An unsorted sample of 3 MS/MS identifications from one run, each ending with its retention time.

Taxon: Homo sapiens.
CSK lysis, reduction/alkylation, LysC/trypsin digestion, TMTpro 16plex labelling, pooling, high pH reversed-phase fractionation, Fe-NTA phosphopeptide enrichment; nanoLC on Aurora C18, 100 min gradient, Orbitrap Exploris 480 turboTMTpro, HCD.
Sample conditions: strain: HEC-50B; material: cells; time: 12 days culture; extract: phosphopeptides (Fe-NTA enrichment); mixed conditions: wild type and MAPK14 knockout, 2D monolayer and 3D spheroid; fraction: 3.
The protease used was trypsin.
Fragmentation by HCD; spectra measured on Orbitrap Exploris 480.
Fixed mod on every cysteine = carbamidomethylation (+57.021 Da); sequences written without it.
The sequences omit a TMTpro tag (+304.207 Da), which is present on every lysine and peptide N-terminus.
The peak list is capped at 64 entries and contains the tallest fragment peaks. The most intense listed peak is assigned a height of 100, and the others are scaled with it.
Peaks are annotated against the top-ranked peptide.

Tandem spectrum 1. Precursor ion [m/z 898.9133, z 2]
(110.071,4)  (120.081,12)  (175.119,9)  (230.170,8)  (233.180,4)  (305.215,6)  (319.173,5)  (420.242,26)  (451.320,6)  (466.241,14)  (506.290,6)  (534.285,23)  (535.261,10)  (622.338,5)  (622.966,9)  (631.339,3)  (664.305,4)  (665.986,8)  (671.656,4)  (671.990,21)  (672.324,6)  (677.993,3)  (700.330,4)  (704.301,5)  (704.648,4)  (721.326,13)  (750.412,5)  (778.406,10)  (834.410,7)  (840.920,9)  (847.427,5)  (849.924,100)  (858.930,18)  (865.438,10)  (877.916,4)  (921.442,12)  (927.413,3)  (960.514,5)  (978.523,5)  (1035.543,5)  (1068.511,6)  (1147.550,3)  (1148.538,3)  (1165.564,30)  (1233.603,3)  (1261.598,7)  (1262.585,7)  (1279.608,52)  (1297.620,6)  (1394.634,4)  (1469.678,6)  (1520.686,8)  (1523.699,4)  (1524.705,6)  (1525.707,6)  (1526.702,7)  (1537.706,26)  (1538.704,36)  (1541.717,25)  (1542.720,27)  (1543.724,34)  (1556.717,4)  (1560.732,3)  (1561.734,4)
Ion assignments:
175.12: y1 +R
319.17: y3 +GS
466.24: y4 +F
420.24: b1 +D
534.29: b2 +N
631.34: b3 +P
778.41: b4 +F
865.44: b5 +S
978.52: b6 +L
1035.54: b7 +G
535.26: y5-H3PO4
664.31: y6-H3PO4
721.33: y7-H3PO4
834.41: y8-H3PO4
921.44: y9-H3PO4
1068.51: y10-H3PO4
1165.56: y11-H3PO4
1279.61: y12-H3PO4
847.43: b5-H2O
960.51: b6-H2O
1147.55: b8-NH3
1233.60: b9-H3PO4
506.29: a2
750.41: a4
849.92: p-H3PO4++
120.08: imm(F)
305.22: whole tag
Putative peptide: DNPFSLGES[+79.9663]FGSR
Match confidence: confident
RT: 65.4 min

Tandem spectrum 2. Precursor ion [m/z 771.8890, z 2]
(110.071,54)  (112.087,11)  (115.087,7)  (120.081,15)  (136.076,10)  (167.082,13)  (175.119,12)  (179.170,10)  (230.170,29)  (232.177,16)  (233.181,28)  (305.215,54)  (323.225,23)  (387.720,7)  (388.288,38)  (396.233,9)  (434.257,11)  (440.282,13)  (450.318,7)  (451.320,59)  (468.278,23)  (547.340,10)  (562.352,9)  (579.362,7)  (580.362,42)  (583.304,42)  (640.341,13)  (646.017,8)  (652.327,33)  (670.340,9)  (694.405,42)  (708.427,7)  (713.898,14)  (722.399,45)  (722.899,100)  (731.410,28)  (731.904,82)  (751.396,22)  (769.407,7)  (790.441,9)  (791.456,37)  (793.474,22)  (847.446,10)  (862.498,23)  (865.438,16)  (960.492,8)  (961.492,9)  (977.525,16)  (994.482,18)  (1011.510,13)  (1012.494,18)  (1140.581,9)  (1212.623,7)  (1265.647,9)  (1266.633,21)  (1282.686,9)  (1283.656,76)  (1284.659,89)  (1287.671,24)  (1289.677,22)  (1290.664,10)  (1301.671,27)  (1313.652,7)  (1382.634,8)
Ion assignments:
451.32: y1 +K
580.36: y2 +E
694.41: y3 +N
793.47: y4 +V
468.28: b1 +Y
583.30: b2 +D
562.35: y2-H2O
862.50: y5-H3PO4
977.53: y6-H3PO4
652.33: b3-H3PO4
751.40: b4-H3PO4
865.44: b5-H3PO4
994.48: b6-H3PO4
440.28: a1
722.90: p-H3PO4++
136.08: imm(Y)
305.22: whole tag
Putative peptide: YDS[+79.9663]VNEK
Match confidence: confident
RT: 37.6 min

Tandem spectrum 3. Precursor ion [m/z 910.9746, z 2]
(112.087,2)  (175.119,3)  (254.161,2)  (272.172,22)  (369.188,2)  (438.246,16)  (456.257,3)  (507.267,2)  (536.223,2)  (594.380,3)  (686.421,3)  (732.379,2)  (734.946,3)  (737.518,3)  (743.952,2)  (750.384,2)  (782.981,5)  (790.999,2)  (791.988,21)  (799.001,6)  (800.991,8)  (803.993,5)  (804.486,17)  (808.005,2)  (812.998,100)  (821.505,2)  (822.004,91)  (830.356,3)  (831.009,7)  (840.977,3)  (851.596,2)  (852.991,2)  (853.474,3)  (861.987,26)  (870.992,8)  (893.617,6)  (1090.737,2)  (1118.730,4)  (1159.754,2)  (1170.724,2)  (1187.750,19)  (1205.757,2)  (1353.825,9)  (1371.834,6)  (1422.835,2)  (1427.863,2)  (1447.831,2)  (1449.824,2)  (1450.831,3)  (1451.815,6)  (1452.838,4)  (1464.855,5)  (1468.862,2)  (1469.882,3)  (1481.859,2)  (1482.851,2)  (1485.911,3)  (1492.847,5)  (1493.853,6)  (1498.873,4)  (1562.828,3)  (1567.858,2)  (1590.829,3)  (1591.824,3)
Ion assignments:
175.12: y1 +R
272.17: y2 +P
536.22: y4 +PS[+79.9663]
737.52: b1 +K
893.62: b2 +R
1118.73: b4 +PQ
254.16: y2-H2O
438.25: y4-H3PO4
830.36: y7-H3PO4
1187.75: b5-H3PO4
594.38: b5-H3PO4++
1451.82: b7-H3PO4
1090.74: a4
861.99: p-H3PO4++
112.09: imm(R-NH3)
Putative peptide: KRPQS[+79.9663]PS[+79.9663]PR
Match confidence: confident
RT: 25.0 min